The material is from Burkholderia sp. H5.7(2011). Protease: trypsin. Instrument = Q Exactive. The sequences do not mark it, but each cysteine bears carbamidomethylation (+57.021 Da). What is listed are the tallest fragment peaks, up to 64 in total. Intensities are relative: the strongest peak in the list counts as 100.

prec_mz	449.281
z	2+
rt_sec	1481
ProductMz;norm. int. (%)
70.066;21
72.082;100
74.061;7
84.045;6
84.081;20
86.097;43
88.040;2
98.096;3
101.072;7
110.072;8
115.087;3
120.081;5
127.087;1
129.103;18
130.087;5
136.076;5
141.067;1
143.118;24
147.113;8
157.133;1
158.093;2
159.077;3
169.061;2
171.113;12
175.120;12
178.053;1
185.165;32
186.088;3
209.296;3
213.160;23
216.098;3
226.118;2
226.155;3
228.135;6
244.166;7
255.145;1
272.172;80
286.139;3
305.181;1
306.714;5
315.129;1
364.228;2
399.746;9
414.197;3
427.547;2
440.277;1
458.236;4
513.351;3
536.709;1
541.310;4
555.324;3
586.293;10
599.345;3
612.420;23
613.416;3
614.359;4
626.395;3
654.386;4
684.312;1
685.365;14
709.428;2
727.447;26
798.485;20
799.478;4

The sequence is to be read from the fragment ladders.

Taking the precursor at m/z 449.281 with its charge of 2+, we get a neutral mass of 896.547 Da.

y ions in order from the C-terminus, measured from water plus a proton (19.018):
y1 147.113: +128.095 = K
y2 244.166: +97.053 = P
y4 513.351: +269.185 = maybe L/I + R; order not shown
y5 612.420: +99.069 = V
y6 727.447: +115.027 = D
y7 798.485: +71.038 = A
Remaining mass between the last y ion and MH+: 99.07 = V

b ladder as read from the N-terminus, with a proton (1.007) as the base:
b2 171.113: +170.106 = maybe A + V, or G + L/I; order not shown
b3 286.139: +115.026 = D
b5 541.310: +255.171 = maybe R + V; order not shown
Final b -> MH+ less water: 338.23 = a gap, not read here

Given the precursor mass, the b ion at 541.310 and the y ion at 513.351 break bonds that are 156.10 apart: R
Given the precursor mass, the b ion at 541.310 and the y ion at 244.166 break bonds that are 113.09 apart: L/I

The peptide comes out as VADVRLPK, calculated mass 896.544 Da. The mass differences alone cannot distinguish L from I.

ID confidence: 0.99
Annotated peaks:
147.11 y1
244.17 y2
513.35 y4
612.42 y5
306.71 y5++
727.45 y6
364.23 y6++
798.49 y7
399.75 y7++
171.11 b2
286.14 b3
541.31 b5
129.10 y1-H2O
130.09 y1-NH3
226.16 y2-H2O
143.12 a2
440.28 parent-H2O++
70.07 immonium P
72.08 immonium V
84.08 immonium K-NH3
86.10 immonium L/I
88.04 immonium D